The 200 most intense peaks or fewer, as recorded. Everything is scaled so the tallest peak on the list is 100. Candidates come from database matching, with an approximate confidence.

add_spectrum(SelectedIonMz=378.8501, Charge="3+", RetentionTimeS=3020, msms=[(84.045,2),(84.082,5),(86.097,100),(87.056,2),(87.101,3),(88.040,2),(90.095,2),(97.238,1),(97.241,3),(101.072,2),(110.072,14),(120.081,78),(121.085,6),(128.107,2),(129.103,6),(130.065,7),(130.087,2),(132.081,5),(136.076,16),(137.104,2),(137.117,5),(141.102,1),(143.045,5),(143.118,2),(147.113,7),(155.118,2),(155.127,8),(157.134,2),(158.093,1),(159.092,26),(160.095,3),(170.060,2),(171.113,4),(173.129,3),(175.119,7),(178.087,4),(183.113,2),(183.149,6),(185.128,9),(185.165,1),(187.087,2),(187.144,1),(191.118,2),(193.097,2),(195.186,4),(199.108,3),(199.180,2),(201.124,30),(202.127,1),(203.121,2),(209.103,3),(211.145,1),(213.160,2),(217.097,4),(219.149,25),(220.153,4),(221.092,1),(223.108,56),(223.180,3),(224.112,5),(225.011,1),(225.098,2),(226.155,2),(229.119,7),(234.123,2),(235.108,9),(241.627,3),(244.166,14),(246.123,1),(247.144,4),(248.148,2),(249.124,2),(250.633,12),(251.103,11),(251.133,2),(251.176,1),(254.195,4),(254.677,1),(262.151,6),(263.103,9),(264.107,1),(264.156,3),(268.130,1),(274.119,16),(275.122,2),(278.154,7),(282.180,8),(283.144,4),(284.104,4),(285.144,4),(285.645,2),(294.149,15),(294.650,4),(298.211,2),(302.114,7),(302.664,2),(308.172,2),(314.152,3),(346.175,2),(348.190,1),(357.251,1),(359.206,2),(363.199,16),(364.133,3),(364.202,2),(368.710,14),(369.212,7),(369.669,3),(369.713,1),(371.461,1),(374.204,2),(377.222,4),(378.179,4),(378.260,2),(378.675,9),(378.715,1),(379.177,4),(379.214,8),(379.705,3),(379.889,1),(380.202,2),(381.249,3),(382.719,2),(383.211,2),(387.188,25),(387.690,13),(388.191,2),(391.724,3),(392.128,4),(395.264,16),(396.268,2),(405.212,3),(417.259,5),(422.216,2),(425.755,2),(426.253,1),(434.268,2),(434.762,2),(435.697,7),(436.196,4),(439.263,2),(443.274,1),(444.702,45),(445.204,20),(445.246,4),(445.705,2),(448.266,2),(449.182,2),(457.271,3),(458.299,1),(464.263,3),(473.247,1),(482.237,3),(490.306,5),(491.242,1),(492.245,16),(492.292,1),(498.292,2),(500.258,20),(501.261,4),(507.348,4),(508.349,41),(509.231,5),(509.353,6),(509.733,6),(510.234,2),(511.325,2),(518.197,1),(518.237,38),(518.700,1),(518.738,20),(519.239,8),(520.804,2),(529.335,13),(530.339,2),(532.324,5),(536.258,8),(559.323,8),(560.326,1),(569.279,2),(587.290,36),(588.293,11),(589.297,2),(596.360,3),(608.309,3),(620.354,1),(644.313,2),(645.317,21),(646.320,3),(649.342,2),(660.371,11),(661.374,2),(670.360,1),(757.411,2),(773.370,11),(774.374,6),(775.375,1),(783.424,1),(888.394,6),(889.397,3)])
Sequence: VFDWSHTSR
Match confidence: 99%
Competing matches: none found
PTMs: none
Chemical formula: C51H71N15O15
Calculated mass: 1133.5254 Da
Matched intensity: 40%
Bond coverage: 8 of 8
From protein: ATPase family AAA domain-containing protein 3A homolog (bor, Q9VEX6)
Neutral mass: 1133.528 Da
Order not shown by the fragments: none
Fragment matches:
- 175.119: y1
- 262.151: y2
- 363.199: y3
- 500.258: y4
- 250.633: y4^2
- 587.290: y5
- 294.149: y5^2
- 773.370: y6
- 387.188: y6^2
- 888.394: y7
- 444.702: y7^2
- 518.237: y8^2
- 247.144: b2
- 158.093: y1-17
- 346.175: y3-17
- 241.627: y4-18^2
- 569.279: y5-18
- 285.144: y5-18^2
- 435.697: y7-18^2
- 509.231: y8-18^2
- 219.149: a2
- 449.182: internal FDW
- 88.040: imm(D)
- 110.072: imm(H)
- 120.081: imm(F)
- 159.092: imm(W)
- 121.085: imm(F) M+1
- 160.095: imm(W) M+1
- 220.153: a2 M+1
- 248.148: b2 M+1
- 251.133: y4^2 M+1
- 285.645: y5-18^2 M+1
- 294.650: y5^2 M+1
- 364.202: y3 M+1
- 387.690: y6^2 M+1
- 388.191: y6^2 M+2
- 436.196: y7-18^2 M+1
- 445.204: y7^2 M+1
- 445.705: y7^2 M+2
- 501.261: y4 M+1
- 509.733: y8-18^2 M+1
- 510.234: y8-18^2 M+2
- 518.738: y8^2 M+1
- 519.239: y8^2 M+2
- 588.293: y5 M+1
- 589.297: y5 M+2
- 774.374: y6 M+1
- 775.375: y6 M+2
- 889.397: y7 M+1

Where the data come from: Sample from Drosophila melanogaster. Recorded for this sample: strain: S2R+; material: cells; silac mix: Hakai knockdown (heavy) vs lacZ control knockdown (light), forward. The proteins had been digested by trypsin. The fragmentation method was HCD, and the measurements were made on Q Exactive Plus.